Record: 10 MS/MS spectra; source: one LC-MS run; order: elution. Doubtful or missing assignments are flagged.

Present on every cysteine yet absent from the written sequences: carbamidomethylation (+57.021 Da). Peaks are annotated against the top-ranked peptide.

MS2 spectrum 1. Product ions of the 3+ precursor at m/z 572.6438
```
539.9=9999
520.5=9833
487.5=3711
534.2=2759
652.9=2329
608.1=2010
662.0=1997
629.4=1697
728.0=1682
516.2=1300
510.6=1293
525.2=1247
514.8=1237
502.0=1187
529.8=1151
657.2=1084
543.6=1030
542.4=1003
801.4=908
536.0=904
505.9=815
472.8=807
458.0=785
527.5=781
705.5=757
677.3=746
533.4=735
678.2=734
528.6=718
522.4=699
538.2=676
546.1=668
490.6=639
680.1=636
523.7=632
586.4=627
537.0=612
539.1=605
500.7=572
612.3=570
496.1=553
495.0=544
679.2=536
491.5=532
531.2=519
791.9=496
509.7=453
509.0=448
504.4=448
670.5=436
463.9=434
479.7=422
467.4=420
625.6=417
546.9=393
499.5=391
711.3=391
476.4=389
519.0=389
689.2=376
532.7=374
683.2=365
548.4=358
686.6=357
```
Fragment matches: none made
Likeliest peptide: not identified
Precursor neutral mass: 1714.910 Da

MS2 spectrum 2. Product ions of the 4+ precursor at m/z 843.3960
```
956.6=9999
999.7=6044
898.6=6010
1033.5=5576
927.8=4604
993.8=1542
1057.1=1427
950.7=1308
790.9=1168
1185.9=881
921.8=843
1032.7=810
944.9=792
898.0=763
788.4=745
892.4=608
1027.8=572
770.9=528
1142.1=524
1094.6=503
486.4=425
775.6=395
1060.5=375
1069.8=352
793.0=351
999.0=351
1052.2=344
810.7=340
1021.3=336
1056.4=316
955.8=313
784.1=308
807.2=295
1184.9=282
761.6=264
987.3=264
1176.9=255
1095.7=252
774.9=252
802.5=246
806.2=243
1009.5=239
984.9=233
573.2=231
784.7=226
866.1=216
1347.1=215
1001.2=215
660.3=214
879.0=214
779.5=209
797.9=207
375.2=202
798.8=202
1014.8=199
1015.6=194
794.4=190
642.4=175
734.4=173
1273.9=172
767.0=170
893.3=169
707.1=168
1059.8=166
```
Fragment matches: 898.6 -> y8 | 1094.6 -> y10 | 1009.5 -> y20(2+) | 956.6 -> y28(3+) | 375.2 -> b4 | 775.6 -> b8 | 573.2 -> b6-H2O | 660.3 -> b7-H2O | 1095.7 -> y10+i
Likeliest peptide: DSATESSPLLSYTGNHNGAGTSKPVNNHGSIEQ via the M+1 peak
Confidence: high, 85%
Could also be: something else (very low, 15%)
Protein match: Zinc homeostasis factor 1 (zhf1, O13918) | Precursor neutral mass: 3369.555 Da (M+1 peak)

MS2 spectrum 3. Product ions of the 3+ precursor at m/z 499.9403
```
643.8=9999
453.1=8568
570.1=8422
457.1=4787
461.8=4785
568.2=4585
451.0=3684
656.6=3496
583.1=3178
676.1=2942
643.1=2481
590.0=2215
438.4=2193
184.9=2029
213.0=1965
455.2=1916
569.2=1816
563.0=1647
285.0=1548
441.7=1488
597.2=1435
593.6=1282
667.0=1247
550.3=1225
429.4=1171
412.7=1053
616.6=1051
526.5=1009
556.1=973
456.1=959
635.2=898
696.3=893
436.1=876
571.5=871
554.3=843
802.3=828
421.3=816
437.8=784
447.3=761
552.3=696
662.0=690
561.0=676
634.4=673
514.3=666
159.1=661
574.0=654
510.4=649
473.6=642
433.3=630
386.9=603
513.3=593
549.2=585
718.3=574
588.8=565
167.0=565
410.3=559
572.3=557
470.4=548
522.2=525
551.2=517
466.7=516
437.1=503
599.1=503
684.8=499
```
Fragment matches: 285.0 -> y2 | 455.2 -> y4 | 568.2 -> y5 | 696.3 -> y6 | 526.5 -> y9(2+) | 570.1 -> y10(2+) | 643.8 -> y11(2+) | 429.4 -> y11(3+) | 453.1 -> y12(3+) | 213.0 -> b2 | 802.3 -> b7 | 522.2 -> b9(2+) | 676.1 -> b12(2+) | 451.0 -> b12(3+) | 550.3 -> y5-H2O | 667.0 -> b12-H2O(2+) | 184.9 -> a2 | 551.2 -> y5-H2O+i | 569.2 -> y5+i
Likeliest peptide: (+26)-DAFSKNLKLGIHE
Confidence: moderate, 75%
Could also be: something else (very low, 25%)
Precursor neutral mass: 1496.799 Da

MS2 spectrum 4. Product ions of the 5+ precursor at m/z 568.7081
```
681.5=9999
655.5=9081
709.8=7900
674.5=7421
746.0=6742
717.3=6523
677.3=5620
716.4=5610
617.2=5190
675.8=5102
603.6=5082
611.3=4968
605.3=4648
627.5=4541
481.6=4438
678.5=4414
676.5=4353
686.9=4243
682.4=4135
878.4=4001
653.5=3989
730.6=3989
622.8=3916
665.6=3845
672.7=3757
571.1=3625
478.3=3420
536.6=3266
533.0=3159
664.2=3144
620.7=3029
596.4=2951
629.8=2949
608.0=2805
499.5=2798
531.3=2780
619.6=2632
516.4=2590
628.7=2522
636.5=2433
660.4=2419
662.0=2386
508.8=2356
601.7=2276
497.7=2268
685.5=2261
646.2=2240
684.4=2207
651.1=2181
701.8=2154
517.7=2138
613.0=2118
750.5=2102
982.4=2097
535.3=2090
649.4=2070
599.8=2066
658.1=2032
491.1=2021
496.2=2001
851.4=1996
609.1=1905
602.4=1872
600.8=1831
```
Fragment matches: 677.3 -> y5 | 878.4 -> y7 | 681.5 -> y12(2+) | 851.4 -> b8 | 619.6 -> b11(2+) | 675.8 -> b12(2+)
Likeliest peptide: (+26)-PAGTKEQIECPLKGVTLLNSPRYNK
Confidence: high, 85%
Could also be: something else (very low, 15%)
Protein match: NAD-dependent malic enzyme (mae2, P40375) | Precursor neutral mass: 2838.504 Da

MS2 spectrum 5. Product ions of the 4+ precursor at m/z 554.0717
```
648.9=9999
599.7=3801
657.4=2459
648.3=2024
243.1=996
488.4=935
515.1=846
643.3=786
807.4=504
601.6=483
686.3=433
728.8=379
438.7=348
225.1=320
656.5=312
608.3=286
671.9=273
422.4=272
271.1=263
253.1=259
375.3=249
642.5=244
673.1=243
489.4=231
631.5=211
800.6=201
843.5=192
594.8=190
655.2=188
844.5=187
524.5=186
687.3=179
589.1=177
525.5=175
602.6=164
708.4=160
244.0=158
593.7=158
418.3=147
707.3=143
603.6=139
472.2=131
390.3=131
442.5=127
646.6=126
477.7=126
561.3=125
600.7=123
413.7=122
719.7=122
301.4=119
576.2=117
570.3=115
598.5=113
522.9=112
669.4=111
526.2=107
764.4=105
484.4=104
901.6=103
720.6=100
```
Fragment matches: 375.3 -> y3 | 488.4 -> y4 | 601.6 -> y5 | 422.4 -> y7(2+) | 599.7 -> y15(3+) | 648.9 -> y16(3+) | 271.1 -> b2 | 800.6 -> b6 | 253.1 -> b2-H2O | 243.1 -> a2 | 648.3 -> y11-H2O(2+) or y11-NH3(2+) | 489.4 -> y4+i | 602.6 -> y5+i
Likeliest peptide: (ac)-DLFIRITPDKENKILSIR
Confidence: high, 85%
Could also be: something else (very low, 15%)
Protein match: Heat shock protein 90 homolog (swo1, P41887) | Precursor neutral mass: 2212.258 Da

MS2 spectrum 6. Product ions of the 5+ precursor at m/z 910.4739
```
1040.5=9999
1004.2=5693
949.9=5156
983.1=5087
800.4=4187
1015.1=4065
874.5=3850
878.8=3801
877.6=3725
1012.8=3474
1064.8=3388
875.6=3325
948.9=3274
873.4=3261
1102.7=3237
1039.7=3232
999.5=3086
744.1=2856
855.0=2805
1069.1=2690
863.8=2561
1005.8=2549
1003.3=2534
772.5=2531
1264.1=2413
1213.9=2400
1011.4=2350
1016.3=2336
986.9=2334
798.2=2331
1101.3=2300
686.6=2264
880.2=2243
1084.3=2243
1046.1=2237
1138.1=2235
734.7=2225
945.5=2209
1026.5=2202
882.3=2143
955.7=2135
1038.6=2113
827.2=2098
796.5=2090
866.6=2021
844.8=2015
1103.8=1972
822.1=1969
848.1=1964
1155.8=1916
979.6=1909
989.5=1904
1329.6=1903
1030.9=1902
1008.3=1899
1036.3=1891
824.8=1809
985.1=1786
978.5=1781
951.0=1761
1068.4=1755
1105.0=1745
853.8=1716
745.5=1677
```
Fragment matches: 796.5 -> y6 | 1038.6 -> y8 | 1012.8 -> y17(2+) | 978.5 -> b8 | 686.6 -> b11(2+)
Likeliest peptide: DYITKMPEHQKNIYFITGESKQAVENSPFLEIFRAKKF via the M+1 peak
Confidence: very low, 20%
Could also be: DYITKMPEHQKNIYFITGESKQAVEN(deam)SPFLEIFRAKKF (very low, 10%); something else (moderate, 70%)
Precursor neutral mass: 4547.333 Da (M+1 peak)

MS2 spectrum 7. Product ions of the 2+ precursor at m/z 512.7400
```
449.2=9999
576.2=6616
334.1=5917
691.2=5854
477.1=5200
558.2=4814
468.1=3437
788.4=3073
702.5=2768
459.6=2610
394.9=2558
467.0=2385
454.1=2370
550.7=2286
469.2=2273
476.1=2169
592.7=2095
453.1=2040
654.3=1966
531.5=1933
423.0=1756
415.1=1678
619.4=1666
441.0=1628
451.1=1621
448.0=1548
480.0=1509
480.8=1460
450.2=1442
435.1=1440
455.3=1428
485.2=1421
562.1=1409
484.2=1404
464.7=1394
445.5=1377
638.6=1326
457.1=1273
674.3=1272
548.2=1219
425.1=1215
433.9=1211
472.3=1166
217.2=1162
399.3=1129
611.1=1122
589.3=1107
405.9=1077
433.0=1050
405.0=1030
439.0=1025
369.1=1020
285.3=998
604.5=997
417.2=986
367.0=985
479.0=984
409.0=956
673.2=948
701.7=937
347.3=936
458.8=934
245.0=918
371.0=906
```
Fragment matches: 334.1 -> y3 | 449.2 -> y4 | 548.2 -> y5 | 477.1 -> b4 | 576.2 -> b5 | 691.2 -> b6 | 788.4 -> b7 | 245.0 -> b2-NH3 | 558.2 -> b5-H2O | 673.2 -> b6-H2O | 450.2 -> y4+i
Likeliest peptide: NFNTVDPFA
Confidence: very high, 99%
Protein match: Protein translation factor sui1 (sui1, P79060) | Precursor neutral mass: 1023.465 Da

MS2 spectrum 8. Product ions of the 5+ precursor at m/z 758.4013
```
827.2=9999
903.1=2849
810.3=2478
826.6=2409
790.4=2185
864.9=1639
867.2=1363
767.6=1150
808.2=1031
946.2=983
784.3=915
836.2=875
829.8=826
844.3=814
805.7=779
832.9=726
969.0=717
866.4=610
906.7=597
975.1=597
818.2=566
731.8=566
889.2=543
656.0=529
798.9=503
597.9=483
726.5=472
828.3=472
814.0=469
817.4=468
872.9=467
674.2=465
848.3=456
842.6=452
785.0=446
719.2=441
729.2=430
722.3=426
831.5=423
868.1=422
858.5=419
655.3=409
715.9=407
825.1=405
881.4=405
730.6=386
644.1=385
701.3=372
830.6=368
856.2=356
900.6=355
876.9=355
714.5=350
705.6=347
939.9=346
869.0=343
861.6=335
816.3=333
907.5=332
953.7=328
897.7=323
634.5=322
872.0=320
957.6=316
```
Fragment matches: 831.5 -> y7 | 867.2 -> y15(2+) | 784.3 -> y21(3+) | 827.2 -> y23(3+) | 866.4 -> b8
Likeliest peptide: DPKILAEVSENLGAAM(ox)VGRSVSSLEEKEKLATRGW via the M+1 peak
Confidence: high, 90%
Protein match: Probable pyridoxal 5'-phosphate synthase subunit PDX1 (snz1, O14027) | Precursor neutral mass: 3786.970 Da (M+1 peak)

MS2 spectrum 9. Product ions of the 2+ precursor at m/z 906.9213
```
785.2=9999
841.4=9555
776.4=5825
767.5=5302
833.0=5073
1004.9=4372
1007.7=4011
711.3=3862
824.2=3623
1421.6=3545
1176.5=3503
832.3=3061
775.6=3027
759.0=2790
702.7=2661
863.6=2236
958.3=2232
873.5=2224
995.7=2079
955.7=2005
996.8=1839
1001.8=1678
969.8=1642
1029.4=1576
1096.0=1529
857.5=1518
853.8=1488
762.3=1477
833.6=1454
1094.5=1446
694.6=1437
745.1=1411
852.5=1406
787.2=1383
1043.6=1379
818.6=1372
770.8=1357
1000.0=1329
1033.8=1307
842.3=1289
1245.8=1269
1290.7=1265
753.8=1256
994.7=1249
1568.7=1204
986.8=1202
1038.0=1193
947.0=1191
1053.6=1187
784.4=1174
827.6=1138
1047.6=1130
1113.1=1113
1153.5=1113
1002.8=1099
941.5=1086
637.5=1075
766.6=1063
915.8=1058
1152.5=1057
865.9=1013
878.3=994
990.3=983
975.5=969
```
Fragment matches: 637.5 -> y5 | 784.4 -> y6 | 958.3 -> b9 | 1029.4 -> b10 | 1176.5 -> b11 | 1421.6 -> b13 | 711.3 -> b13(2+) | 1568.7 -> b14 | 841.4 -> b15(2+)
Likeliest peptide: DAN(deam)GNSNQRAFNMFIL
Confidence: low, 50%
Could also be: DANGN(deam)SNQRAFNMFIL (very low, 25%); DANGNSN(deam)QRAFNMFIL (very low, 5%); something else (very low, 20%)
Precursor neutral mass: 1811.828 Da

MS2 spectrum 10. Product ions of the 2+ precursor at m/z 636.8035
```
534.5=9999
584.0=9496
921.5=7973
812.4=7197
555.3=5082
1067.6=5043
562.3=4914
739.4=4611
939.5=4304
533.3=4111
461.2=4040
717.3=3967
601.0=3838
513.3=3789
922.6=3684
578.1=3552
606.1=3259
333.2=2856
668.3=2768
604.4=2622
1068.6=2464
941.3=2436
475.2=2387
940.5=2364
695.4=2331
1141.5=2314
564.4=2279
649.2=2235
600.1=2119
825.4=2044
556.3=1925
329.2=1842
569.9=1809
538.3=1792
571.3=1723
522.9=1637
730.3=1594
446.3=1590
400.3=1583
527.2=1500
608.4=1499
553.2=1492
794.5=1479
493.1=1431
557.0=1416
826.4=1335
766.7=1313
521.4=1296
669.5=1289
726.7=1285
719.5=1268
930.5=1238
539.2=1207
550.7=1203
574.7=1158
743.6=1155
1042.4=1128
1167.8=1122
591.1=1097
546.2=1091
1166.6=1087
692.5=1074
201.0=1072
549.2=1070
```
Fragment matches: 461.2 -> y4 | 695.4 -> y6 | 794.5 -> y7 | 578.1 -> b5 | 649.2 -> b6 | 812.4 -> b7 | 941.3 -> b8 | 1042.4 -> b9 | 1141.5 -> b10
Likeliest peptide: DFSEVAYETVL
Confidence: high, 90%
Protein match: Cofilin (cof1, P78929) | Precursor neutral mass: 1271.592 Da

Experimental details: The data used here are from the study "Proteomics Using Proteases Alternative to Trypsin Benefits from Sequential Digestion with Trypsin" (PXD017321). The material is from Schizosaccharomyces pombe OY26. The study compares proteases alternative to trypsin (elastase, AspN, GluC, chymotrypsin, proteinase K), alone or in sequential digestion with trypsin, for protein identification and sequence coverage in fission yeast whole cell lysates. The runs deposited here are replicate digests of one lysate with AspN or GluC. Recorded for this sample: strain: oy26; material: whole cell lysate; extract: in-gel digest with AspN. Proteins were subjected to digestion with Asp-N. Peptides were fragmented with CID and the spectra were recorded on LTQ Orbitrap Elite. Fragment masses are of low resolution, good to about 0.5 m/z.